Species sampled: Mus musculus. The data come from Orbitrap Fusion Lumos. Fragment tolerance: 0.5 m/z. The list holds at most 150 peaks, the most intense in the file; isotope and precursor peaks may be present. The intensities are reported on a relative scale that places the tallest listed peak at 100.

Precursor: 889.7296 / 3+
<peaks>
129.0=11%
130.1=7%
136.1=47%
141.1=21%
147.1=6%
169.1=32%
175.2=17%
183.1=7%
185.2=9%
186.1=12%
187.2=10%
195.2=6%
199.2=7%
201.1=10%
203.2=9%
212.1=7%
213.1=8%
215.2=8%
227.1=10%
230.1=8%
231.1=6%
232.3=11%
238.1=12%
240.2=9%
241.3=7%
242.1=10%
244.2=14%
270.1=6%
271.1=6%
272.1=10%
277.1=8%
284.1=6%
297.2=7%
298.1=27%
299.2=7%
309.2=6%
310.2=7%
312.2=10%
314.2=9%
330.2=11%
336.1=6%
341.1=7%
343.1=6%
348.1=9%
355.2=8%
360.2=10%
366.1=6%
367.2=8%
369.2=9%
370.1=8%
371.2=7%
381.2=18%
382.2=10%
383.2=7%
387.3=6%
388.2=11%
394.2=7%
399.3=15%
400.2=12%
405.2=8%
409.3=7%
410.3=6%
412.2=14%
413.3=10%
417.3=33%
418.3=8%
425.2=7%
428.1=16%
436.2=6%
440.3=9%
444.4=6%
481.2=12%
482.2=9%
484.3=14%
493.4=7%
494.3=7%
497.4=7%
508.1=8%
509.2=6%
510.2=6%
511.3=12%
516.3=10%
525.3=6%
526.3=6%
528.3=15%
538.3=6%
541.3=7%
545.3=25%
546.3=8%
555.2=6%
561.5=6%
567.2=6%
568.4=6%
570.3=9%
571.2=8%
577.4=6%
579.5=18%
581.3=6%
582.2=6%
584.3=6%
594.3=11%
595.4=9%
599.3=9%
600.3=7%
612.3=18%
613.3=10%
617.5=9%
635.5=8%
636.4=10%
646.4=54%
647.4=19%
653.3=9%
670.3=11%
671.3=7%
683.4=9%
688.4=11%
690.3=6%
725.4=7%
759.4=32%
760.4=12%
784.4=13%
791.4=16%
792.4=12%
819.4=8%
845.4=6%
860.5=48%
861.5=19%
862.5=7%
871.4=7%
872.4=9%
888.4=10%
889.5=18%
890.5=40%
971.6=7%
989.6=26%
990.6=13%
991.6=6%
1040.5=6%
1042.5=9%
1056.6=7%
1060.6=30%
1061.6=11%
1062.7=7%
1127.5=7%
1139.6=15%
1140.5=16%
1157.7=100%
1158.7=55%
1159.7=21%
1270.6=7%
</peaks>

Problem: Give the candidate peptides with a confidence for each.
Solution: DSGQQTAMS[Phospho]PAAGDLPAETLTQGQGR
Probability: 99%
Other possibilities: n/a

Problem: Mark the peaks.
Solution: y11 at 1157.7, y11 13C at 1158.7, y6 at 646.4, y8 at 860.5, y4 at 417.3, y7 at 759.4, y10 at 1060.6, y9 at 989.6, y5 at 545.3, y6 13C at 647.4, y8 13C at 861.5, y11 2+ at 579.5, y1 at 175.2, y22 2+ or y11-NH3 at 1140.5, y4-H2O at 399.3, y11-H2O at 1139.6, y5-NH3 at 528.3, y7 13C at 760.4, b4 at 388.2, b7 at 688.4, b7-H2O at 670.3, y10 13C at 1061.6, y2 at 232.3, y3 or a4 at 360.2, b3-H2O at 242.1, b5 at 516.3, b2 at 203.2, b6-H2O at 599.3, y5 13C at 546.3, y4 13C at 418.3, b8 at 819.4, y2-NH3 at 215.2, b11-H3PO4 at 1056.6, b12-H3PO4 at 1127.5, y12 at 1270.6, y9-H2O at 971.6

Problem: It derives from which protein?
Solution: Protein prune homolog 2 (Prune2, Q52KR3), residues 1918 to 1943.

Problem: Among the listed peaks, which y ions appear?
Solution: y1, y2, y4, y5, y6, y7, y8, y9, y10, y11 and y12.

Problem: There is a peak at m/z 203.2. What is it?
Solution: The peak at m/z 203.2 is assigned to b2, which represents the first 2 residues (DS), charge 1+.

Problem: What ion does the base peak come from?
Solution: At m/z 1157.7 the ion is y11, which denotes the last 11 residues (PAETLTQGQGR), charge 1+.